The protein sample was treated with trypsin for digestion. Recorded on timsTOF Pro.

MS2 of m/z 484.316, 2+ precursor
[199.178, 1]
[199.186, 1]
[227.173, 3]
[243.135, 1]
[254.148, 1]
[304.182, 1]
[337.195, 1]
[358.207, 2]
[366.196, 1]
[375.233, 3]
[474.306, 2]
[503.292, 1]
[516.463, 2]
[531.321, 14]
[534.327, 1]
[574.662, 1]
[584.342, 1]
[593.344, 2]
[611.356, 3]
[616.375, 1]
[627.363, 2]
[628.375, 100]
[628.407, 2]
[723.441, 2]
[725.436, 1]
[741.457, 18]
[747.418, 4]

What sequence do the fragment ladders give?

The 2+ precursor at m/z 484.316 corresponds to a neutral mass of 966.617 Da.

We read the y series from the C-terminus, starting from water plus a proton (19.018):
y ion 375.233: +356.215 = a gap, not read here
y ion 474.306: +99.073 = V
y ion 531.321: +57.015 = G
y ion 628.375: +97.054 = P
y ion 741.457: +113.082 = L/I
End of the y ladder to MH+: 226.17 = perhaps L/I + L/I

The steps fix {226.17}LPGV{356.215}, where a mass stands for residues that they leave open. Leu and Ile weigh the same, so both are written L.

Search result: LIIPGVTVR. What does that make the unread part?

226.17 Da is LI, whose residues add up to 226.168.
356.215 Da is TVR, whose residues add up to 356.217.
Whole peptide: calculated 966.623 Da, measured 966.617.

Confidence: 99%
Peaks accounted for: 628.375 y6+, 741.457 y7+, 531.321 y5+, 375.233 y3+, 227.173 b2+, 723.441 y7-H2O+, 474.306 y4+, 358.207 y3-NH3+, 199.178 a2+, 254.148 internal PGV